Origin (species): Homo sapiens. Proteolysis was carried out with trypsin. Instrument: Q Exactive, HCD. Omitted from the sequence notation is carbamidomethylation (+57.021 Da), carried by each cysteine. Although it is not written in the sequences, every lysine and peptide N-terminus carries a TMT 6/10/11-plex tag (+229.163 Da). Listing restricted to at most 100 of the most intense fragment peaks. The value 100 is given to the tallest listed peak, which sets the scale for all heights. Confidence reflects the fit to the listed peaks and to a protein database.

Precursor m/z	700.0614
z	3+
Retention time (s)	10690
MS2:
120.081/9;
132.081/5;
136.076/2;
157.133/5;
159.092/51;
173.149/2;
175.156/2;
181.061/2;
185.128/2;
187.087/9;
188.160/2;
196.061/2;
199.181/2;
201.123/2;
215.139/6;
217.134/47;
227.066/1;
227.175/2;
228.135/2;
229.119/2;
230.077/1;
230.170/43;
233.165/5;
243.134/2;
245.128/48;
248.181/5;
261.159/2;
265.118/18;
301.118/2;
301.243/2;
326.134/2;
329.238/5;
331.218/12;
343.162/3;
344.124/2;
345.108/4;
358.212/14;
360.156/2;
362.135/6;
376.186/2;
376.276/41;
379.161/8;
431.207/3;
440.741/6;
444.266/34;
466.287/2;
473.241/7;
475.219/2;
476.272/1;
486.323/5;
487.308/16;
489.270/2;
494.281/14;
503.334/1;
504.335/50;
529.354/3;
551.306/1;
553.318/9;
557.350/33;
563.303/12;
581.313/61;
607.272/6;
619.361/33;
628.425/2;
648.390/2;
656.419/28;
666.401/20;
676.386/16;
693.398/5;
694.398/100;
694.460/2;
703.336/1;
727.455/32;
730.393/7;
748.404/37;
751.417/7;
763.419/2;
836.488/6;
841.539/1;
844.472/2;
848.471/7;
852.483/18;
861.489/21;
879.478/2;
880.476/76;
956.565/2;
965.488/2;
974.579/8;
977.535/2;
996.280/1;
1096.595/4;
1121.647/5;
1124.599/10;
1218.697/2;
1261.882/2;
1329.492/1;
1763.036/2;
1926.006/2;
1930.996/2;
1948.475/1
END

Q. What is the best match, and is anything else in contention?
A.
  TYSLWPFLLEDQK: 0.99

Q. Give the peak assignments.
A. y1 (376.276), y2 (504.335), y3 (619.361), y4 (748.404), y5 (861.489), y6 (974.579), y7 (1121.647), y8 (1218.697), b1 (331.218), b2 (494.281), b3 (581.313), b4 (694.398), b5 (880.476), b6 (977.535), b7 (1124.599), y2-H2O (486.323), y2-NH3 (487.308), y4-H2O (730.393), y6-H2O (956.565), b2-H2O (476.272), b3-H2O (563.303), b4-H2O (676.386), a2 (466.287), a3 (553.318), a4 (666.401), a5 (852.483), int LL-CO (199.181), int SL (201.123), int LE-CO (215.139), int PF-CO (217.134), int LL (227.175), int FL-CO (233.165), int LE (243.134), int PF (245.128), int FL (261.159), int PFL (358.212), int WPF (431.207), imm. F (120.081), imm. Y (136.076), imm. W (159.092), whole tag (230.170)

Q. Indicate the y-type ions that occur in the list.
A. y1, y2, y3, y4, y5, y6, y7 and y8.

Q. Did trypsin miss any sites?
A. It has none.

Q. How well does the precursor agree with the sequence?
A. Referenced to the computed m/z of 700.0590, the error is +3.4 ppm.